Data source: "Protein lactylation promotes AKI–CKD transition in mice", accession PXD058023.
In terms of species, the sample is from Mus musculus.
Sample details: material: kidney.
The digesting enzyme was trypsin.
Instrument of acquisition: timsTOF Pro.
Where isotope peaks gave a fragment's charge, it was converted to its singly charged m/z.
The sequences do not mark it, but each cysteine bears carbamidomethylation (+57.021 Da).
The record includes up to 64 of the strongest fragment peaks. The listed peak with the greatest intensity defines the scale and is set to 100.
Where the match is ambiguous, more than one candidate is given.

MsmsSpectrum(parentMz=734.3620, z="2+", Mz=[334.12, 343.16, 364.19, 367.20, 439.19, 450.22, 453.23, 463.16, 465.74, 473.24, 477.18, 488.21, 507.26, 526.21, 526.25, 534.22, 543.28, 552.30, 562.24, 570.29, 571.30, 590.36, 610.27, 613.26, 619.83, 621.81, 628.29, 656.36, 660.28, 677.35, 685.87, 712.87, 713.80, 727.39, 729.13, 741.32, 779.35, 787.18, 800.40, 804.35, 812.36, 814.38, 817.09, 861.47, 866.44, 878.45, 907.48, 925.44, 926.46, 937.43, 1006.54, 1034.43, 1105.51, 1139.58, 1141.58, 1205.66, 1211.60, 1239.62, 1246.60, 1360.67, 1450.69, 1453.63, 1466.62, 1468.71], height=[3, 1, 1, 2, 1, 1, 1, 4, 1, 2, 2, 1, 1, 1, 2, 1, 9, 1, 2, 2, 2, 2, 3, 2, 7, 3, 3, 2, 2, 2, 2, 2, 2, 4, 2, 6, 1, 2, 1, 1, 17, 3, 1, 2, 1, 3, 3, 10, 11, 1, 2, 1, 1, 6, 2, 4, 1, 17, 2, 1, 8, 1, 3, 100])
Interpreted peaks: 367.20 is y3 +YGK | 610.27 is y5 +DQ | 741.32 is y6 +M | 812.36 is y7 +A | 925.44 is y8 +I | 1139.58 is y9 +K(+86.04) | 570.29 is y9²⁺ | 619.83 is y10²⁺ +V | 543.28 is b4 | 656.36 is b5 +I | 727.39 is b6 +A | 526.25 is b4-NH3 | 1246.60 is b10-H2O
Likeliest peptide: DNVK(+86.04)IAMDQYGK
How sure: 90%
Runners-up: none close
Mods: hydroxyisobutyrylation on K4; Formula: C63H102N16O22S; Calculated mass: 1466.7075 Da; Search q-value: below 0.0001; Stretches of unproven order: D1-N2, D8-Q9, Y10-K12